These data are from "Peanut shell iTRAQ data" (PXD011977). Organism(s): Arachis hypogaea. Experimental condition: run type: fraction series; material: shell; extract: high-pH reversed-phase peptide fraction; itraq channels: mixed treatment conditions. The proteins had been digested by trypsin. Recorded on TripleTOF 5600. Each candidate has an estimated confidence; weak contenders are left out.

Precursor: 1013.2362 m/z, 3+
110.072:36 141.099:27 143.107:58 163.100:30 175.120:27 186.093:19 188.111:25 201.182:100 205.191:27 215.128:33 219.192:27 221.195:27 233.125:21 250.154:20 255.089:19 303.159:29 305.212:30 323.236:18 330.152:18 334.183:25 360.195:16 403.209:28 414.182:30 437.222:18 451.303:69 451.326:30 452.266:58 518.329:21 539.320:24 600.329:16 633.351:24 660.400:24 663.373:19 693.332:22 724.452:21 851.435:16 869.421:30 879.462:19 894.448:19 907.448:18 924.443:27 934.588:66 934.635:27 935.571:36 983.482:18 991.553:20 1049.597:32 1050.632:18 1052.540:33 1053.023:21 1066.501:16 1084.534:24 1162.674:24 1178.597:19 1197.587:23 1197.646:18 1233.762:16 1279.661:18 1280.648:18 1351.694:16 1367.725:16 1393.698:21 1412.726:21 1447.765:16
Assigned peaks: y1 451.33 | y4 724.45 | y6 934.59 | y7 1049.60 | b2 539.32 | b5 869.42 | b6 983.48 | b7 1084.53 | b8 1197.59 | b17++ 1052.54 | y20-H2O++ 1197.65 | b5-H2O 851.44 | b7-H2O 1066.50 | b9-H2O 1280.65 | b14-NH3++ 894.45 | imm. H 110.07 | whole tag 305.21
Best candidate: (+304.21)-FSSNENTLTLGAQHALDPLTTAK(+304.21) (prob. 0.90)
PTMs: an iTRAQ 8-plex tag on the N-terminus and an iTRAQ 8-plex tag on K23; Chemical formula: C119[13C]14H217N35[15N]2O43; Theoretical neutral mass: 3036.6341 Da; Precursor mass error: +17.3 ppm